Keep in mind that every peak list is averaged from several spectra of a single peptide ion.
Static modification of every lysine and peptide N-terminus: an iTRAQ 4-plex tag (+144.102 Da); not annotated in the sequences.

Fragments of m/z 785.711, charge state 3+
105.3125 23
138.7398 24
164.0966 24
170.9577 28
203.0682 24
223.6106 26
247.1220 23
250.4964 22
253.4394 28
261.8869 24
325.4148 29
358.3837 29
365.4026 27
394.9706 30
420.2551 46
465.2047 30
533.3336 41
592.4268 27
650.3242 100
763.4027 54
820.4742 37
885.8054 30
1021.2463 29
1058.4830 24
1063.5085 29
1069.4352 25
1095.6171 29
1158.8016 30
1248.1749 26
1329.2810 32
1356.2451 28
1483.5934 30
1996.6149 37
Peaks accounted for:
mz,ion
420.2551,y2 +EK
533.3336,y3 +I
650.3242,b4
763.4027,b5 +I
1063.5085,b8 +DQG
Candidates, best first:
1. EVYNIDQGQNDDTDAIEK (0.90)
Mods: only the fixed ones | Formula: C93[13C]6H155N25[15N]2O39 | Theoretical neutral mass: 2354.1117 Da | Explained intensity: 26% | Residues the ladder does not order: E1-N4, D6-G8, Q9-A15, E17-K18

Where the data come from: Organism: Plasmodium falciparum. Peptide fragmentation: HCD.